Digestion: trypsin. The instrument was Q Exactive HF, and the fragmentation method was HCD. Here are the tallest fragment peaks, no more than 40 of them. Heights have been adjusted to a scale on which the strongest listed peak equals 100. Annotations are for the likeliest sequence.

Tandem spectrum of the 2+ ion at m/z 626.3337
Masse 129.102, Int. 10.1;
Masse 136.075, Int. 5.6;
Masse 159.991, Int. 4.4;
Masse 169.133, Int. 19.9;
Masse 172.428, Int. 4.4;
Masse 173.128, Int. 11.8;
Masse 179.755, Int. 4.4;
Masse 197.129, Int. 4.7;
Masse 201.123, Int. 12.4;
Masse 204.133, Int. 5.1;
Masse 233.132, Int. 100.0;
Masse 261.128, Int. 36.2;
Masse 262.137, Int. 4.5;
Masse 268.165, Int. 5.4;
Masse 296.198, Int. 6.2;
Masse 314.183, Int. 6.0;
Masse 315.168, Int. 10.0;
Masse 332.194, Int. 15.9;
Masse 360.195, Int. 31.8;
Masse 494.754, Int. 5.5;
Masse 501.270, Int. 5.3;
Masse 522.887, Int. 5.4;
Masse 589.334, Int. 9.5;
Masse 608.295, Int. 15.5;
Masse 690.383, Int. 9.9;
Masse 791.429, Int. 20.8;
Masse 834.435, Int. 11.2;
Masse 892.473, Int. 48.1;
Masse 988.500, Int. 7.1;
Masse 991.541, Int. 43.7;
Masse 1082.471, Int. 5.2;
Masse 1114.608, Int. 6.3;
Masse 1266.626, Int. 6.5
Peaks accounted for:
204.13	y2 +GK
332.19	y3 +Q
589.33	y6 +SGI
690.38	y7 +T
791.43	y8 +T
892.47	y9 +T
991.54	y10 +V
261.13	b2 +M[Oxidation]I
360.20	b3 +V
129.10	y1-H2O
314.18	y3-H2O
315.17	y3-NH3
197.13	b2-CH4SO
296.20	b3-CH4SO
233.13	a2
173.13	int VT-CO
201.12	int VT
Potential peptides:
1. M[Oxidation]IVTTTSGIQGK 0.99
Molecular formula: C52H94N14O19S
Calculated monoisotopic mass: 1250.6540 Da
Precursor mass error: -1.0 ppm
Intensity explained: 77%
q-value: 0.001